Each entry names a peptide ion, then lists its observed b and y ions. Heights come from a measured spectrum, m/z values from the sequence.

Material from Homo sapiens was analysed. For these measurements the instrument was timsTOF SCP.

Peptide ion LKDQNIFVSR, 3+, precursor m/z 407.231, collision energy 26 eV
131.579 2 y2++
242.186 36 b2
262.151 30 y2
300.161 32 b5++
357.213 10 b3
361.219 75 y3
485.272 6 b4
508.288 100 y4
553.801 33 y9++
599.315 37 b5
621.372 14 y5
712.399 25 b6
859.467 19 b7
978.500 20 y8

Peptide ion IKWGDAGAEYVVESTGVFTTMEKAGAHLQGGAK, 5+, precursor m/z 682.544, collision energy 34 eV
242.186 52 b2
332.193 58 y4
391.219 71 y8++
400.208 46 b8++
460.251 34 y5
464.730 53 b9++
546.261 89 b10++
583.817 47 y12++
600.314 23 b5
699.862 100 y14++
710.394 52 y7
728.373 60 b7
750.385 79 y15++
799.410 34 b8
823.920 61 y16++
838.453 28 y9
873.454 26 y17++
901.965 66 y18++
909.490 28 y10
928.452 25 b9
952.488 47 y19++
996.004 57 y20++
1091.516 42 b10
1166.628 6 y12
1190.584 37 b11

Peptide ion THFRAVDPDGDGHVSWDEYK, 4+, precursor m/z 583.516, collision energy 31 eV
310.176 48 y2
414.212 96 b7++
439.219 55 y3
520.251 50 b9++
548.762 85 b10++
554.246 62 y4
560.757 63 y9++
613.320 40 b5
618.270 73 y10++
634.786 52 b12++
646.781 76 y11++
704.294 63 y12++
712.389 38 b6
740.325 35 y5
752.821 60 y13++
827.357 45 y6
827.416 31 b7
926.425 36 y7
946.919 100 b17++

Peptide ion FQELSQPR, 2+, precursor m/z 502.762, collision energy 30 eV
272.172 27 y2
276.134 33 b2
400.230 43 y3
405.177 26 b3
487.262 28 y4
600.346 46 y5
605.293 15 b5
729.389 100 y6
733.352 25 b6
857.448 12 y7

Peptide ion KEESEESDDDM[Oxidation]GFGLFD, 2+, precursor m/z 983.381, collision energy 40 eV
281.113 70 y2
387.187 46 b3
394.197 39 y3
451.219 57 y4
474.219 31 b4
598.287 35 y5
603.262 25 b5
655.309 41 y6
732.305 42 b6
802.344 19 y7
819.337 20 b7
917.371 100 y8
934.364 27 b8
1032.398 10 y9
1049.391 35 b9
1164.417 23 b10
1234.457 31 y11
1311.453 4 b11
1368.474 25 b12
1515.543 22 b13

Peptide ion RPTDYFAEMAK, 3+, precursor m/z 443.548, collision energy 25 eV
254.161 44 b2
275.139 46 y5++
348.673 77 y6++
349.190 32 y3
355.209 26 b3
426.206 23 b7++
430.205 85 y7++
470.236 100 b4
478.233 32 y4
549.270 83 y5
633.299 53 b5
696.339 42 y6
780.367 37 b6
980.447 33 b8

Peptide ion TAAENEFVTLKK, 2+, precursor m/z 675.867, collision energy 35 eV
275.208 47 y2
373.172 83 b4
489.340 26 y4
588.408 35 y5
616.257 39 b6
735.476 100 y6
864.519 22 y7
978.562 24 y8
1107.604 62 y9
1178.642 18 y10

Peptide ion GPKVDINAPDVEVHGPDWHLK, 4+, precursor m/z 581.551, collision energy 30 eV
283.176 52 b3
362.703 100 b7++
382.245 43 b4
397.256 62 y3
495.251 64 y8++
497.272 56 b5
544.785 34 y9++
583.335 51 y4
609.307 61 y10++
610.356 74 b6
618.317 32 b12++
658.841 49 y11++
698.362 30 y5
716.354 68 y12++
724.399 67 b7
764.881 53 y13++
764.891 54 b15++
795.415 11 y6
795.436 69 b8
800.399 35 y14++
852.436 39 y7
989.495 12 y8

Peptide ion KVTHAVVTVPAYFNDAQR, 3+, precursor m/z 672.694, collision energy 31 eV
228.171 11 b2
269.161 18 b5++
303.178 15 y2
318.695 18 b6++
329.218 8 b3
368.229 42 b7++
374.215 14 y3
375.680 17 y6++
418.753 90 b8++
457.212 18 y7++
466.277 13 b4
468.287 61 b9++
489.242 20 y4
516.814 29 b10++
537.314 8 b5
541.257 100 y9++
552.332 18 b11++
590.791 30 y10++
603.284 48 y5
633.864 9 b12++
636.383 12 b6
707.398 7 b13++
735.451 32 b7
750.353 5 y6
836.499 51 b8
894.955 12 y16++
913.416 37 y7
935.567 40 b9
984.453 19 y8
1081.506 28 y9
1103.657 12 b11
1180.575 10 y10
1281.622 9 y11

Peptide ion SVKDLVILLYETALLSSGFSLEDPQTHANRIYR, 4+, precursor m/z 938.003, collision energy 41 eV
378.237 87 b7++
430.230 38 b4
434.779 52 b8++
451.266 42 y3
491.321 65 b9++
543.314 29 b5
572.852 57 b10++
628.336 51 y10++
637.374 71 b11++
642.382 100 b6
685.850 55 y11++
687.898 64 b12++
721.410 43 y5
723.416 35 b13++
750.371 61 y12++
755.466 30 b7
779.958 28 b14++
792.448 50 y6
806.913 69 y13++
850.429 48 y14++
868.550 11 b8
880.016 40 b16++
923.963 60 y15++
952.043 53 b18++
952.474 56 y16++
981.634 19 b9
995.990 58 y17++
1039.506 68 y18++
1096.048 42 y19++
1152.590 70 y20++
1238.633 31 y22++
1445.825 24 b13